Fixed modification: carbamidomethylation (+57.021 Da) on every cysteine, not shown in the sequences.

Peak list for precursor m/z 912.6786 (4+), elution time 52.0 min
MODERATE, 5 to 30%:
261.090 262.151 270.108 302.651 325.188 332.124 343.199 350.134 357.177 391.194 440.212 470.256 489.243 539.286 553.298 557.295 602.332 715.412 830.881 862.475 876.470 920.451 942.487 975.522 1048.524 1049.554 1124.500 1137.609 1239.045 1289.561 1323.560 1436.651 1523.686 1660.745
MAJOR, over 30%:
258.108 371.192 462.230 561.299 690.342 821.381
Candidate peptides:
* DAAIVSLGTELTNDDVEMIHSLCDQVMEVAESR, probability 99%
Mods: only the fixed ones
Calculated monoisotopic mass: 3646.6801 Da
Explained intensity: 70%
Backbone bonds with an ion: 18 of 32
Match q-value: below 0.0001
Residues whose order the peaks leave open: D1-A3, L7-L11, N13-D14, D15-I19, C23-Q25, S32-R33
Ion assignments: 258.11 = b3 | 821.38 = y7 | 371.19 = b4 | 690.34 = y6 | 561.30 = y5 | 462.23 = y4 | 262.15 = y2 | 920.45 = y8 | 1523.69 = y13 | 343.20 = a4 | 391.19 = y3 | 470.26 = b5 | 1289.56 = y22²⁺ | 1323.56 = y11 | 1660.75 = y14 | 539.29 = b6-H2O | 1239.05 = y21²⁺ | 830.88 = y14²⁺ | 557.30 = b6 | 1124.50 = y19²⁺ | 1436.65 = y12 | 261.09 = int(EM)

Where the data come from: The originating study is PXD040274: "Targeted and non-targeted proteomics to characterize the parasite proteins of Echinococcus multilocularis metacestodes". Material from Echinococcus multilocularis was analysed. The sample: material: metacestode vesicle tissue; method: nanoLC C18, Q Exactive, data-dependent label-free. The enzyme used for digestion was trypsin. Dissociation method: HCD.